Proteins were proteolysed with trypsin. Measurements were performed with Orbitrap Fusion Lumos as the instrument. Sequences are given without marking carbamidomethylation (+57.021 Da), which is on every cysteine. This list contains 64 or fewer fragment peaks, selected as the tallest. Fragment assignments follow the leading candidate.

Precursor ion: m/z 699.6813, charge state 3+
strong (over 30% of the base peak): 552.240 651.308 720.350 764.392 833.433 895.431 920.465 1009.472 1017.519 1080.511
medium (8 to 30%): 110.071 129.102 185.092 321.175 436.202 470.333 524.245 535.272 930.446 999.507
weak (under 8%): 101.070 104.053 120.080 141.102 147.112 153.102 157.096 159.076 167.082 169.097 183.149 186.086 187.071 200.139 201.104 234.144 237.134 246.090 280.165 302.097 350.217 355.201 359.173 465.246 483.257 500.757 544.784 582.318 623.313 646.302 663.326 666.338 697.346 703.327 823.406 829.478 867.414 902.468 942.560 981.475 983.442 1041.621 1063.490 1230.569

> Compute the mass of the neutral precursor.
Neutral mass: 2096.022 Da; formula: (m/z − 1.00728) × 3.

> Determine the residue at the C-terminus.
K = lysine.

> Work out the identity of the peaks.
1017.519 = y10, 720.350 = y7, 651.308 = b6, 764.392 = b7, 1080.511 = b10, 920.465 = y9, 552.240 = b5, 895.431 = b8, 1009.472 = b9, 833.433 = y8, 535.272 = y5, 185.092 = internal PS, 436.202 = y4, 321.175 = y3, 999.507 = y10-H2O, 110.071 = immonium H, 129.102 = y1-H2O, 524.245 = a5, 157.096 = internal PS-CO, 167.082 = internal PS-H2O, 186.086 = internal NA, 104.053 = immonium M, 159.076 = a2, 246.090 = internal MN, 663.326 = y6, 147.112 = y1, 623.313 = a6, 350.217 = internal LHV, 302.097 = b3, 234.144 = y2, 646.302 = y6-NH3, 981.475 = a9, 359.173 = internal IMN, 483.257 = internal PSIGQ, 703.327 = y7-NH3, 101.070 = immonium Q, 141.102 = internal AP-CO, 169.097 = internal AP, 465.246 = internal DLHV, 544.784 = y11(2+), 237.134 = internal HV, 1063.490 = b10-NH3, 187.071 = b2

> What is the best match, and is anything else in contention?
* DADLHVIMNAPSIGQVDSSK: 99%

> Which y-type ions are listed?
y1, y2, y3, y4, y5, y6, y7, y8, y9, y10 and y11.

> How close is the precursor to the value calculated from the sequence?
Calculated m/z 699.6809 implies an error of +0.6 ppm.

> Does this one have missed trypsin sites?
Count: 0.

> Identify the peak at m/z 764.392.
mz=764.392; ion=b7; description=the first 7 residues (DADLHVI), charge 1+